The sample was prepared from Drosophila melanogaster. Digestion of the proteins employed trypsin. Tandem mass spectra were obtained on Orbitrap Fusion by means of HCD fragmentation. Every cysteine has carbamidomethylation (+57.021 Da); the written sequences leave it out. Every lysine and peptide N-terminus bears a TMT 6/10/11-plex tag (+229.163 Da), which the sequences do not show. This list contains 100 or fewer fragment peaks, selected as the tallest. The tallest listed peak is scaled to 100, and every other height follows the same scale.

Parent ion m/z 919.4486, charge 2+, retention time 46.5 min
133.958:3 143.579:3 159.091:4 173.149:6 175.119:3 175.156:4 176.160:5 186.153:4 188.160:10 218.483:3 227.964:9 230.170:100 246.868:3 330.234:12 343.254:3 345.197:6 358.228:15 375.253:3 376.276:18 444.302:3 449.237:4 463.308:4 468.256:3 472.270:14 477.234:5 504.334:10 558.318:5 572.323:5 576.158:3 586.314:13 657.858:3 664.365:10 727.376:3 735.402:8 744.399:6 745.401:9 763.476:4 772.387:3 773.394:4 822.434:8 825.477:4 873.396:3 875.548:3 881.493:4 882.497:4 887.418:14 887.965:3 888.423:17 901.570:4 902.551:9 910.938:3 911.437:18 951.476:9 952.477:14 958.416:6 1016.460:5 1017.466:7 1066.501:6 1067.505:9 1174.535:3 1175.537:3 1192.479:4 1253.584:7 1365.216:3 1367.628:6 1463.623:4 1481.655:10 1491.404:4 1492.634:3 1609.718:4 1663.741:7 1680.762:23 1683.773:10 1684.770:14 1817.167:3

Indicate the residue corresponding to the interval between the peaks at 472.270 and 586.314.
The peaks are 114.044 apart, matching asparagine (N) with residue mass 114.043.

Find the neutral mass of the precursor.
1836.883 Da, found by subtracting 1.00728 from the m/z and multiplying the difference by 2.

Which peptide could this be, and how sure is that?
1) QNNWDESACQK (99%)

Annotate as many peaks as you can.
* 376.276 = y1+ +K
* 504.334 = y2+ +Q
* 664.365 = y3+ +C
* 735.402 = y4+ +A
* 822.434 = y5+ +S
* 951.476 = y6+ +E
* 1066.501 = y7+ +D
* 358.228 = b1+ +Q
* 472.270 = b2+ +N
* 586.314 = b3+ +N
* 772.387 = b4+ +W
* 887.418 = b5+ +D
* 1016.460 = b6+ +E
* 1174.535 = b8+ +SA
* 330.234 = a1+
* 558.318 = a3+
* 744.399 = a4+
* 910.938 = precursor-NH3++
* 159.091 = immonium W
* 230.170 = whole tag
* 1175.537 = b8+ isotope

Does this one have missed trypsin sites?
There are none.